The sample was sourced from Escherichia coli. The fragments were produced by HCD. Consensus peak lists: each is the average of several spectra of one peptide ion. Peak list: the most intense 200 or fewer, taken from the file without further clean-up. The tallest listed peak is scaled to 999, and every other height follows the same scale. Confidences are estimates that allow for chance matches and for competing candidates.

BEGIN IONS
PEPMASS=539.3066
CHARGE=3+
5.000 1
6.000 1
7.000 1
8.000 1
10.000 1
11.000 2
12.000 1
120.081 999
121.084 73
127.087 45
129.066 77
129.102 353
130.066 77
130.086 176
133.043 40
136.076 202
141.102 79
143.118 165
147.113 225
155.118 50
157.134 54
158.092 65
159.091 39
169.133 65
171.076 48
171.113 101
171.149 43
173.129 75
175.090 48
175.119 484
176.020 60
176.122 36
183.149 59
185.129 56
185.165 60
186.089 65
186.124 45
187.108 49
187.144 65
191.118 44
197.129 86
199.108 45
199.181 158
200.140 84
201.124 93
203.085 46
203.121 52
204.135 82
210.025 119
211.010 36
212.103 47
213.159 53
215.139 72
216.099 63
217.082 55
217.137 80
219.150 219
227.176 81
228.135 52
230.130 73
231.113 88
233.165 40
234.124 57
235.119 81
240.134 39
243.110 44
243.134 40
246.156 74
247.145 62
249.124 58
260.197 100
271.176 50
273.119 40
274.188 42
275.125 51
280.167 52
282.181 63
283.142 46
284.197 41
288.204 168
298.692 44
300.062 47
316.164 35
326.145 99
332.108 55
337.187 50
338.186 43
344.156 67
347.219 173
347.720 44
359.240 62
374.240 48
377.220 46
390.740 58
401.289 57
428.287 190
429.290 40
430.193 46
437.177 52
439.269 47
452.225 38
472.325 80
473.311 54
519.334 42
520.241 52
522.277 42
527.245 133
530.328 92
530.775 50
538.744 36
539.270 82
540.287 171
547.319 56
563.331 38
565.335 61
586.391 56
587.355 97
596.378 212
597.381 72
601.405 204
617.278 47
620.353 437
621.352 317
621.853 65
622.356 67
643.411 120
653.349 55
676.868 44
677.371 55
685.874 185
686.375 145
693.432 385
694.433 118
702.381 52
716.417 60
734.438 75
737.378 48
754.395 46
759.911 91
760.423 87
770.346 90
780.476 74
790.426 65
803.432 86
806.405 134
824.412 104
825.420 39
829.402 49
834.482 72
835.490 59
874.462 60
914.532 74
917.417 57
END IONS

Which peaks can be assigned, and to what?
147.113 -> y1+ | 260.197 -> y2+ | 428.287 -> y4+ | 596.378 -> y6+ | 298.692 -> y6++ | 693.432 -> y7+ | 347.219 -> y7++ | 186.124 -> b2+ | 430.193 -> b4+ | 527.245 -> b5+ | 737.378 -> b7+ | 824.412 -> b8+ | 129.102 -> y1-H2O+ | 130.086 -> y1-NH3+ | 283.142 -> b3-H2O+ | 806.405 -> b8-H2O+ | 347.720 -> y7++ 13C | 429.290 -> y4+ 13C | 597.381 -> y6+ 13C | 694.433 -> y7+ 13C | 825.420 -> b8+ 13C

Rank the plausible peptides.
KGDEPPLSVPPAPALK
How sure: 0.99